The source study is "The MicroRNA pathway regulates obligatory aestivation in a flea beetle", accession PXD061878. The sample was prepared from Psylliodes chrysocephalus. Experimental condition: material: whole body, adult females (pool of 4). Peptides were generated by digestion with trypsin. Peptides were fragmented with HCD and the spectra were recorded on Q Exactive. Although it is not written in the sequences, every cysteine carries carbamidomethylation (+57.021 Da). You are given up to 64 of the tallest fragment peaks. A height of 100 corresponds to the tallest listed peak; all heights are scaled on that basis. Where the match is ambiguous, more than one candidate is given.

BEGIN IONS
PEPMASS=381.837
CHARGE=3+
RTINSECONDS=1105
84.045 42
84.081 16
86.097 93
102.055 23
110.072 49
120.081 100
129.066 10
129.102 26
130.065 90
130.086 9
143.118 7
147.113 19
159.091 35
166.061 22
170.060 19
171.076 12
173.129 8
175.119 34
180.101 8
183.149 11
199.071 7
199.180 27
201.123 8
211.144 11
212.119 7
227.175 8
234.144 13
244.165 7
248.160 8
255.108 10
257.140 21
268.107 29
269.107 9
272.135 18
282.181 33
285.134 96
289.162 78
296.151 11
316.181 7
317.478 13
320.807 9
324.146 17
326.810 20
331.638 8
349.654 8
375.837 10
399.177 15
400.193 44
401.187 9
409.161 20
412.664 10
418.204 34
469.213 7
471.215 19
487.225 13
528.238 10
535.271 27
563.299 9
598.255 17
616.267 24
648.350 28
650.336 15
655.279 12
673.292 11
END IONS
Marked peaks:
175.119,y1
289.162,y2
418.204,y3
616.267,y5
673.292,y6
285.134,b2
471.215,b3
528.238,b4
272.135,y2-17
400.193,y3-18
487.225,y4-18
598.255,y5-18
655.279,y6-18
257.140,a2
375.837,prec-18^3
171.076,Q(-nh3)S-28 internal
199.071,Q(-nh3)S internal
296.151,HW-28 internal
324.146,HW internal
84.045,Imm-E-18
102.055,Imm-E
110.072,Imm-H
120.081,Imm-F
159.091,Imm-W
Proposed peptides:
  FHWGQ(-nh3)SENR (0.75)
Precursor neutral mass: 1142.489 Da